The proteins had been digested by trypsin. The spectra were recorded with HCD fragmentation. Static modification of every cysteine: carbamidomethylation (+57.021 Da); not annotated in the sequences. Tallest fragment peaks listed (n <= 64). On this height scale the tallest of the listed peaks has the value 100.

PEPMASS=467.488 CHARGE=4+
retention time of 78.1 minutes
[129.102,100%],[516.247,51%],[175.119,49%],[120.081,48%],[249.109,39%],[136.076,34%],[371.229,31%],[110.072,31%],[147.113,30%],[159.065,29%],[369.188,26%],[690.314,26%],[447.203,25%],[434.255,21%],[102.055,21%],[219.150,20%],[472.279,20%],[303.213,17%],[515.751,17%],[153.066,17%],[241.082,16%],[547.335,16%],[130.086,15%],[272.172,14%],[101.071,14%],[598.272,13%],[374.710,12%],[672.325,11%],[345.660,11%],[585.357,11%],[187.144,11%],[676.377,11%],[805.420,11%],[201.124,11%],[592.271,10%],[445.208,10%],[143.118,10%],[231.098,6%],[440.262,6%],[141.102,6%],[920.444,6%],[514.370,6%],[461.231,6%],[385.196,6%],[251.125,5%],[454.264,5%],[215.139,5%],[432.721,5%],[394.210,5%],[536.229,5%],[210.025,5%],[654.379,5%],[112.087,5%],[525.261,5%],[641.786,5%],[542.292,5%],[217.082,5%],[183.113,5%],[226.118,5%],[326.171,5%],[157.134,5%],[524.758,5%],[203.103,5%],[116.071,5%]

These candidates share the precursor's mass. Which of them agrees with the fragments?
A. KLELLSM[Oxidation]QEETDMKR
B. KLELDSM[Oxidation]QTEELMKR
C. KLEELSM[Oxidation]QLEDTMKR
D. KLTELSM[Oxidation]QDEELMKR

Answer: D
The b and y ions that match come to 4 for A, 7 for B, 4 for C and 12 for D.

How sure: 0.99
Annotation: {"175.12": "y1", "303.21": "y2", "434.26": "y3", "547.34": "y4", "676.38": "y5", "805.42": "y6", "920.44": "y7", "524.76": "y8^2", "598.27": "y9^2", "641.79": "y10^2", "472.28": "b4", "585.36": "b5", "394.21": "y6-H2O^2", "515.75": "y8-H2O^2", "516.25": "y8-NH3^2", "454.26": "b4-H2O", "654.38": "b6-H2O", "101.07": "imm Q", "102.06": "imm E", "112.09": "imm R-NH3", "525.26": "y8^2 iso1"}